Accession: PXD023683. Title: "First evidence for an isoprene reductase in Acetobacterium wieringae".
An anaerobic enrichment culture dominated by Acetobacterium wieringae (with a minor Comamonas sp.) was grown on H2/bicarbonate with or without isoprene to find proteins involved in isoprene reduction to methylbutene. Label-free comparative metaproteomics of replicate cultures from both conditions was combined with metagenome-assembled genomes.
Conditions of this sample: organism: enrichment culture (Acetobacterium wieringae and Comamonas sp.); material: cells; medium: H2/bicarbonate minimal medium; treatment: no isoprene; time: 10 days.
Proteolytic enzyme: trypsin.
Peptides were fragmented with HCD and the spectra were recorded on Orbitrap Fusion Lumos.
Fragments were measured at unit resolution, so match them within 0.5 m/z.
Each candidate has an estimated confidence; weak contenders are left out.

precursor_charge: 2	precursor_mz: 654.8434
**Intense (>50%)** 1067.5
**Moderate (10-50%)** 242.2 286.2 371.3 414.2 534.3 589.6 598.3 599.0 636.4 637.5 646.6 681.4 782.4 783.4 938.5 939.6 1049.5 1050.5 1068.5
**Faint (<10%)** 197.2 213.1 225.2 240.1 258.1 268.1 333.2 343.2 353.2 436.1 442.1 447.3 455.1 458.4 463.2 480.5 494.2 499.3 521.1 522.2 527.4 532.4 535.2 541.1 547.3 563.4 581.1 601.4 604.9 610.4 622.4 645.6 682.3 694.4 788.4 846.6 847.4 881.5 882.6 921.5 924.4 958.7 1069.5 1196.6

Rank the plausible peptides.
1) LKEGVTFSNGEK, firm

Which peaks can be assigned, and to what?
* 333.2 = y3
* 447.3 = y4
* 534.3 = y5
* 681.4 = y6
* 782.4 = y7
* 881.5 = y8
* 938.5 = y9
* 1067.5 = y10
* 598.3 = y11 2+
* 242.2 = b2
* 371.3 = b3
* 527.4 = b5
* 921.5 = y9-NH3
* 1049.5 = y10-H2O
* 589.6 = y11-H2O 2+
* 225.2 = b2-NH3
* 353.2 = b3-H2O
* 610.4 = b6-H2O
* 958.7 = b9-H2O
* 343.2 = a3
* 499.3 = a5
* 645.6 = p-H2O 2+
* 535.2 = y5 isotope
* 682.3 = y6 isotope
* 783.4 = y7 isotope
* 939.6 = y9 isotope
* 1068.5 = y10 isotope

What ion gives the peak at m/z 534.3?
Peak m/z 534.3 -> y5: the last 5 residues (SNGEK), charge 1+.

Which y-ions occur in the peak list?
y3, y4, y5, y6, y7, y8, y9, y10 and y11.